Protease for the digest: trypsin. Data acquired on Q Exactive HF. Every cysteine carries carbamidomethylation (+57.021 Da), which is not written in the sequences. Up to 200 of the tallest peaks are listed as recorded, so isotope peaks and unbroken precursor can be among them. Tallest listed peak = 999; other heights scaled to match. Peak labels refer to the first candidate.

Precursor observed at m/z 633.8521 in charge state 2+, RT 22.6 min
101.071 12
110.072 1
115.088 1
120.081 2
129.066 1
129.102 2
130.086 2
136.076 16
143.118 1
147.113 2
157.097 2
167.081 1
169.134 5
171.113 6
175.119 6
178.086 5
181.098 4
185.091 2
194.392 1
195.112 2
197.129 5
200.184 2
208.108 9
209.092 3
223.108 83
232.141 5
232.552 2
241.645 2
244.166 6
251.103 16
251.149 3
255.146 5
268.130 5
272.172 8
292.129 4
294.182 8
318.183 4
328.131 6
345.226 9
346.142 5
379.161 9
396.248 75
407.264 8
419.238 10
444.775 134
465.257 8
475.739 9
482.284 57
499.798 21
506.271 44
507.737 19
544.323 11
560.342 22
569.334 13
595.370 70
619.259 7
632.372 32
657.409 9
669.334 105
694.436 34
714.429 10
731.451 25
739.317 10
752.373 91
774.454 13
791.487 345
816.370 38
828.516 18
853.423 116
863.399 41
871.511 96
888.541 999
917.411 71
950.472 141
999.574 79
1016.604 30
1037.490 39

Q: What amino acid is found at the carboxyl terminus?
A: Arginine, written R.

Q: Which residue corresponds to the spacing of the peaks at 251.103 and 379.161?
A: Gap of 128.058 observed, consistent with residue mass 128.059 for glutamine (Q).

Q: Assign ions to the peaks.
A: 175.12 -> y1 | 232.14 -> y2 | 345.23 -> y3 | 482.28 -> y4 | 595.37 -> y5 | 694.44 -> y6 | 791.49 -> y7 | 396.25 -> y7++ | 888.54 -> y8 | 444.78 -> y8++ | 1016.60 -> y9 | 251.10 -> b2 | 379.16 -> b3 | 465.26 -> y4-NH3 | 871.51 -> y8-NH3 | 999.57 -> y9-NH3 | 223.11 -> a2 | 143.12 -> internal-LG-CO | 169.13 -> internal-PV-CO | 171.11 -> internal-LG | 195.11 -> internal-PP | 197.13 -> internal-PV | 251.15 -> internal-IH | 292.13 -> internal-YQ | 294.18 -> internal-PPV | 407.26 -> internal-PPVI | 544.32 -> internal-PPVIH | 657.41 -> internal-PPVIHL | 101.07 -> imm(Q) | 110.07 -> imm(H) | 136.08 -> imm(Y)

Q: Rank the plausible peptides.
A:
- SYQPPVIHLGR (0.99)